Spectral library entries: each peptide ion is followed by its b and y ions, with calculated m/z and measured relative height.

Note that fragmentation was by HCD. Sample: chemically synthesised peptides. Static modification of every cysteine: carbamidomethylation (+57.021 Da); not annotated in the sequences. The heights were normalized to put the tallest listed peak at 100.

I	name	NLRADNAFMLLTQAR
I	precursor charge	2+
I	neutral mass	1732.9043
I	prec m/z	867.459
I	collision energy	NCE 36
           #      peak_mz         Int.   annotation
           1      175.119           86           y1
           2      228.134           37           b2
           3      246.156           15           y2
           4      374.215            8           y3
           5      384.235           23           b3
           6      451.728           12       b8(2+)
           7      475.262           28           y4
           8      517.248            7       b9(2+)
           9      570.299          100           b5
          10      573.790            4      b10(2+)
          11      588.346           31           y5
          12      680.856            5      b12(2+)
          13      684.342           10           b6
          14      701.430           21           y6
          15      753.896           15      y13(2+)
          16      755.379           31           b7
          17      832.471           26           y7
          18      902.448           52           b8
          19      979.539           39           y8
          20     1033.488           61           b9
          21     1050.576           34           y9
          22     1146.572           41          b10
          23     1164.619           83          y10
          24     1259.656           18          b11
          25     1279.646           24          y11
          26     1350.683           48          y12
          27     1360.704            7          b12

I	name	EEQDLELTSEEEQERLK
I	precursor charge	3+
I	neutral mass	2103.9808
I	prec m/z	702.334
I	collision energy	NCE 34
           #      peak_mz         Int.   annotation
           1      147.113           41           y1
           2      259.092           28           b2
           3      260.197           12           y2
           4      416.298           31           y3
           5      466.246            7       y7(2+)
           6      530.767            7       y8(2+)
           7      545.341           22           y4
           8      574.283           59       y9(2+)
           9      624.807           93      y10(2+)
          10      673.399           34           y5
          11      681.349           89      y11(2+)
          12      745.870           86      y12(2+)
          13      802.442           64           y6
          14      859.926           40      y14(2+)
          15      923.955           13      y15(2+)
          16      931.484           65           y7
          17      988.476            8      y16(2+)
          18     1060.527           33           y8
          19     1147.559          100           y9
          20     1248.607           89          y10
          21     1361.691           29          y11

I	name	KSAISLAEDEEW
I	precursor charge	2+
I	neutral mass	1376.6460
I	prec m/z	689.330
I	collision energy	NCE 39
           #      peak_mz         Int.   annotation
           1      205.097          100           y1
           2      216.134            7           b2
           3      287.171           13           b3
           4      334.140            3           y2
           5      400.255           27           b4
           6      487.287           19           b5
           7      600.372           20           b6
           8      671.409           14           b7
           9      800.451            7           b8
          10      915.478           16           b9
          11     1044.521            5          b10
          12     1173.563            2          b11

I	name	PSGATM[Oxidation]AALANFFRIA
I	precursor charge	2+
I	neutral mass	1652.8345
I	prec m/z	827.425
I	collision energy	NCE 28
           #      peak_mz         Int.   annotation
           1      185.092           22           b2
           2      203.139            3           y2
           3      242.114           26           b3
           4      313.151           62           b4
           5      359.240           35           y3
           6      414.198           29           b5
           7      506.309           32           y4
           8      561.234           20           b6
           9      620.829            2      y11(2+)
          10      632.271           31           b7
          11      653.377           28           y5
          12      671.353            6      y12(2+)
          13      703.308           38           b8
          14      726.359           71      b14(2+)
          15      735.382            6      y14(2+)
          16      767.420           59           y6
          17      778.898            9      y15(2+)
          18      782.901           68      b15(2+)
          19      816.392           33           b9
          20      838.457          100           y7
          21      887.429           16          b10
          22      951.541           66           y8
          23     1001.472            6          b11
          24     1022.578           57           y9
          25     1093.615           49          y10
          26     1148.541            4          b12
          27     1240.651           24          y11
          28     1295.609            3          b13
          29     1341.698           25          y12
          30     1412.735            4          y13
          31     1469.757           11          y14
          32     1556.789            7          y15